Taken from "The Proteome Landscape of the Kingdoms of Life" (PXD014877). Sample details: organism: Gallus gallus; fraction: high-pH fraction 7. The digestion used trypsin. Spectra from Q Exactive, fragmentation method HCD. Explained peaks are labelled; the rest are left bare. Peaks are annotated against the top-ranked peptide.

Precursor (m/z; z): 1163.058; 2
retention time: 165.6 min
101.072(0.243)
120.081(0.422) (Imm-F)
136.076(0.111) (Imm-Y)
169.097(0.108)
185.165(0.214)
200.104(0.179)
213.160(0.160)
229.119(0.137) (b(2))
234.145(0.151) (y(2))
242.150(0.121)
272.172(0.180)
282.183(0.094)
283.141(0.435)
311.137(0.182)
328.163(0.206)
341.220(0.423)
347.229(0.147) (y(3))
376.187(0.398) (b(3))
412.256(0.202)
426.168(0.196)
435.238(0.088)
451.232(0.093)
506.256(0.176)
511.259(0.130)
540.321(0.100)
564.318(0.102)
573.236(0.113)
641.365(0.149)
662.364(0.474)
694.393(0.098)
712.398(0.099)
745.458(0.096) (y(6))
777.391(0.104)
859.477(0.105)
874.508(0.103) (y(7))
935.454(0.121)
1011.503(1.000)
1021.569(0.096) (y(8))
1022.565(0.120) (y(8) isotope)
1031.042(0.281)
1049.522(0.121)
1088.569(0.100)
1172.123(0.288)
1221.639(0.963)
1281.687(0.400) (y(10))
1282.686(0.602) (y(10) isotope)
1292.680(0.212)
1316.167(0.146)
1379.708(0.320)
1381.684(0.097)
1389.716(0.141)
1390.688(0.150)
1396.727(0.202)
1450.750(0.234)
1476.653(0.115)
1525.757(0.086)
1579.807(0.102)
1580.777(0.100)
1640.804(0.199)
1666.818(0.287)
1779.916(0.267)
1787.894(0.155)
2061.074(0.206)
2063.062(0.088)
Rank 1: IDFYFDENPYFENK(cam)VLSK 40%